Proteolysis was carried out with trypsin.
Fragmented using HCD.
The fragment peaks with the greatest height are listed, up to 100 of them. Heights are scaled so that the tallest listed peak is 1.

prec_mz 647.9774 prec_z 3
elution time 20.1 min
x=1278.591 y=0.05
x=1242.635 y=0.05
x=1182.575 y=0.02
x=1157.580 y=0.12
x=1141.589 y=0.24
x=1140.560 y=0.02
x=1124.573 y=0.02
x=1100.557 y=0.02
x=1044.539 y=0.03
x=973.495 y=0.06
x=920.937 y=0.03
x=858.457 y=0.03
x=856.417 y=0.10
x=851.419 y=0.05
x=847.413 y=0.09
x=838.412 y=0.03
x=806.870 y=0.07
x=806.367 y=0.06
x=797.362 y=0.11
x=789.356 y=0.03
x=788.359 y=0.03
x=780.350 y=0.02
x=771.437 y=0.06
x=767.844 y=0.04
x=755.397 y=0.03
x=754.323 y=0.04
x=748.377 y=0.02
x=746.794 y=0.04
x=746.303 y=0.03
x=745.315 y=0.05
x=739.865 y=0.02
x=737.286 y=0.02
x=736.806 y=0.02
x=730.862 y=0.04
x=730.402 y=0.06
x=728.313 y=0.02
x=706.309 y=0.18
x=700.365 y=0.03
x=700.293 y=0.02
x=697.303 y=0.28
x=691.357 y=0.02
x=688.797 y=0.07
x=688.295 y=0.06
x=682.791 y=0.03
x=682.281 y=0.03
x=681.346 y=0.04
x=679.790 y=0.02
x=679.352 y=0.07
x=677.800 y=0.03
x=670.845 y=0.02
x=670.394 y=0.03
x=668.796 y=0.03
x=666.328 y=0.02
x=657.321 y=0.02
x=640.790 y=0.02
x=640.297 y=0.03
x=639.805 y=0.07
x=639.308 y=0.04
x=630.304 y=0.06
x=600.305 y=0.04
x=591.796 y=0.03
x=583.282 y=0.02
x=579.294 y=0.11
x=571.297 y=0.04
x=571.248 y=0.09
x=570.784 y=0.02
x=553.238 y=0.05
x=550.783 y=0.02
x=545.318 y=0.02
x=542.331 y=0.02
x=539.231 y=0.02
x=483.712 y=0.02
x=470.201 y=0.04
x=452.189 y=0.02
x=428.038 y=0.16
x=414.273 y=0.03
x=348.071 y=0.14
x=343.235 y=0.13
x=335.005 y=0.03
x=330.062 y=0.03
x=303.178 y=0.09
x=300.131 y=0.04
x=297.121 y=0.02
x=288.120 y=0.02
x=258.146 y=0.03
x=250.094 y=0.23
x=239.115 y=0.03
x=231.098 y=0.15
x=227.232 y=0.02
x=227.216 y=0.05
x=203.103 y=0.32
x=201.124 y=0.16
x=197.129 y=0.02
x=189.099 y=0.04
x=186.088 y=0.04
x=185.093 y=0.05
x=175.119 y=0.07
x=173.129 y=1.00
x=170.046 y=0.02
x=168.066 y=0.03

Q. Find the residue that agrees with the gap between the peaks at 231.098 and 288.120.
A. Observed difference: 57.022. Matching residue: glycine (G). Residue mass: 57.021.

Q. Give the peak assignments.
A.
343.235 → y3+ +PVK
414.273 → y4+ +A
542.331 → y5+ +Q
670.394 → y6+ +Q
771.437 → y7+ +T
973.495 → y9+ +SD
1044.539 → y10+ +A
1141.589 → y11+ +P
571.297 → y11++
1242.635 → y12+ +T
856.417 → y17++
920.937 → y18++ +E
231.098 → b2+ +TE
288.120 → b3+ +G
700.293 → b7+
681.346 → y13-H2O++
847.413 → y17-H2O++
682.281 → b7-H2O+
203.103 → a2+

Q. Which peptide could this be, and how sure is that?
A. TEGSSTHTPASDTQQAPVK
ID confidence: firm
Close rivals: none in contention

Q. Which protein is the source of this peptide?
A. DNA repair protein XRCC1 isoform X1 (xrcc1, A0AC58HG74), residues 221 to 239.

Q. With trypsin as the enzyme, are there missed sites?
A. No missed sites.

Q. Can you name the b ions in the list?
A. b2, b3 and b7.